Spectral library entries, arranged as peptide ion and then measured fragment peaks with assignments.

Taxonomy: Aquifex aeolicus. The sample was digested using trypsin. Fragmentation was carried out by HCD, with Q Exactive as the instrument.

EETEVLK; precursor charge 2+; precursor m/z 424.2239
167.081, 18
169.061, 8
173.092, 7
175.119, 9
185.092, 6
185.165, 7
186.087, 6
195.076, 35
200.103, 6
201.124, 12 "internal EV-CO"
203.103, 14
213.087, 48
215.140, 6
223.072, 10
228.097, 8
229.119, 8 "internal EV"
231.098, 69 "a2+"
241.082, 48 "b2-H2O+"
242.186, 11 "y2-H2O+"
243.134, 5
246.109, 6
246.181, 8
250.163, 8
259.093, 7 "b2+"
260.197, 86 "y2+"
268.165, 6
271.140, 7
286.176, 8 "y5-H2O++"
295.182, 14 "y5++"
296.125, 6
299.135, 9
314.134, 6
317.219, 7
324.120, 17
330.166, 33 "internal TEV"
342.129, 29 "b3-H2O+"
343.215, 7
359.266, 56 "y3+"
359.309, 5
371.726, 19
397.207, 7
415.245, 11
418.265, 22
443.182, 6
453.162, 55
470.297, 22 "y4-H2O+"
471.172, 19 "b4-H2O+"
488.309, 49 "y4+"
506.227, 10
531.350, 25
552.232, 8
570.237, 6 "b5-H2O+"
571.344, 6 "y5-H2O+"
587.280, 5
589.356, 100 "y5+"
602.387, 24
605.328, 16
618.327, 8
700.389, 8 "y6-H2O+"
703.435, 8
718.394, 12 "y6+"
734.371, 8
767.366, 8
858.368, 8
P(correct): 99%

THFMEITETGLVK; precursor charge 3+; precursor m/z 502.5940
167.055, 35
167.092, 4
171.112, 5 "internal GL"
173.128, 5
175.119, 7
185.092, 6
185.164, 5
195.089, 9
197.129, 8 "internal IT-H2O"
201.123, 5
203.102, 13 "internal TE-CO"
213.087, 7 "internal TE-H2O"
215.139, 6 "internal IT"
222.087, 6
228.170, 4 "y2-H2O+"
231.097, 10 "internal TE"
239.094, 12
239.114, 51 "b2+"
244.165, 6
245.118, 4
246.181, 27 "y2+"
251.121, 5
255.145, 4
272.160, 18 "internal TGL"
281.050, 6
285.135, 4 "internal HF"
299.061, 100
344.976, 17
355.199, 9
359.028, 20
359.265, 5 "y3+"
365.214, 7 "y7-H2O++"
373.208, 5
374.215, 5 "y7++"
383.194, 5
386.181, 50 "b3+"
389.166, 4 "internal TETG"
401.204, 6 "internal ETGL"
408.160, 5 "internal FME"
415.036, 42
416.286, 23 "y4+"
444.170, 5
474.258, 4
484.239, 7
489.228, 5 "a4+"
517.224, 27 "b4+"
517.336, 53 "y5+"
536.280, 4
545.220, 5 "internal HFME"
573.217, 5
603.329, 6
618.271, 15 "a5+"
628.258, 8 "b5-H2O+"
628.369, 14 "y6-H2O+"
646.267, 97 "b5+"
646.378, 48 "y6+"
729.415, 10 "y7-H2O+"
731.355, 5 "a6+"
741.341, 5 "b6-H2O+"
747.424, 75 "y7+"
752.394, 4
759.349, 21 "b6+"
842.373, 6
860.511, 5 "y8+"
P(correct): 99%